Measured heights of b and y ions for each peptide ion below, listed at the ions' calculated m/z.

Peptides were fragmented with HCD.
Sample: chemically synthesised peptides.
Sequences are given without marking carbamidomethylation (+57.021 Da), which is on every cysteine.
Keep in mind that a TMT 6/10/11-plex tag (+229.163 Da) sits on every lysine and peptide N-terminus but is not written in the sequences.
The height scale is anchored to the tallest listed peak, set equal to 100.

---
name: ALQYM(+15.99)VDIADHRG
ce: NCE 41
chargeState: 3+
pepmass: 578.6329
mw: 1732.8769
mz: [369.199,542.350,705.413,414.291,301.207,668.347,555.263,783.374,882.443,484.226,232.140,852.449,185.103,278.135]
intensity: [100,86,38,36,21,15,14,13,7,6,5,4,2,2]
label: ["y3","b3","b4","b2","b1","y6","y5","y7","y8","y4","y2","b5","y3^2","y5^2"]

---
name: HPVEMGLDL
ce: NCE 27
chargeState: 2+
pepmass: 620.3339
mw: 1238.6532
mz: [554.787,440.731,247.129,880.455,692.393,346.700,563.350,367.229,993.539,412.220,497.273,823.433,548.275,677.317,873.439,1108.566,132.102,360.213,417.234]
intensity: [100,94,26,26,22,21,19,18,18,16,16,12,5,4,4,4,3,3,2]
label: ["b8^2","b6^2","y2","b6","b4","b4^2","b3","b1","b7","b5^2","b7^2","b5","y5","y6","y8","b8","y1","y3","y4"]

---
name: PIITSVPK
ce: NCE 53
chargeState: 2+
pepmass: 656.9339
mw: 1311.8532
mz: [440.307,473.328,553.391,376.276,654.439,327.223,741.471]
intensity: [100,94,43,42,23,16,7]
label: ["b2","y2","b3","y1","b4","b1","b5"]